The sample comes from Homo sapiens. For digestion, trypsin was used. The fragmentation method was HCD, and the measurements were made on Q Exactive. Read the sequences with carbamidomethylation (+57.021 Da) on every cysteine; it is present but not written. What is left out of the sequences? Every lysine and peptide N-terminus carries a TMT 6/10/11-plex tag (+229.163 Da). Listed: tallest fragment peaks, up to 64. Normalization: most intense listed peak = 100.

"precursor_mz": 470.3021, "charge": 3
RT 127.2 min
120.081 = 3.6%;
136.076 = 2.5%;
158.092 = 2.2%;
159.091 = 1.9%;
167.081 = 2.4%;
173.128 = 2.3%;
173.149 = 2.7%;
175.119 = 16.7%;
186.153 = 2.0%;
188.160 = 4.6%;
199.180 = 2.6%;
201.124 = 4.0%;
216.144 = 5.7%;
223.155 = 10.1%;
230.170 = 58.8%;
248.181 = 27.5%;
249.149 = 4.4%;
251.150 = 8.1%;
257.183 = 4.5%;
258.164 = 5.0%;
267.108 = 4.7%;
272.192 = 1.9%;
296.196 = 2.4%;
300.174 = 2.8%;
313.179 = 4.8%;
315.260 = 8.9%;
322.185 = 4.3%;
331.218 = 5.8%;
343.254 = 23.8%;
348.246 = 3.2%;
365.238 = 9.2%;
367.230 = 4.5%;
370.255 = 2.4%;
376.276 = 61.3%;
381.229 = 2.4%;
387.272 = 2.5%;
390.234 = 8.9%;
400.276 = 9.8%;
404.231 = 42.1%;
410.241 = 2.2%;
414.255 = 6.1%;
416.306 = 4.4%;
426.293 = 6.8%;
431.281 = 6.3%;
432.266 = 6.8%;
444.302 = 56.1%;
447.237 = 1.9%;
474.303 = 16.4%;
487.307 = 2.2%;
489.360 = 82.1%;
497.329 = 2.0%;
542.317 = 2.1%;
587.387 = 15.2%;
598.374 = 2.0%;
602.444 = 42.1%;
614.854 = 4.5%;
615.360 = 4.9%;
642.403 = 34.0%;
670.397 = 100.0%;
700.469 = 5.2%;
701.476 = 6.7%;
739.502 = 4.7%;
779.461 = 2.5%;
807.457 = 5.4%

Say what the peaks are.
y1: 376.28
y2: 489.36
y3: 602.44
y4: 739.50
y4++: 370.26
b1: 343.25
b2: 444.30
b4: 670.40
b5: 807.46
b5++: 404.23
b2-H2O: 426.29
a1: 315.26
a2: 416.31
a4: 642.40
a5: 779.46
internal HL-CO: 223.16
internal HL: 251.15
internal EH: 267.11
tag ion: 230.17

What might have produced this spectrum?
LTPEHLIK
Est. probability: 0.99

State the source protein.
E1A-binding protein p400 (EP400, Q96L91), residues 2812 to 2819.

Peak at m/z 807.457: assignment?
The ion b5 accounts for m/z 807.457: the first 5 residues (LTPEH), charge 1+.

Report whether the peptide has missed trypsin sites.
The peptide contains none.

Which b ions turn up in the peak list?
b1, b2, b4 and b5.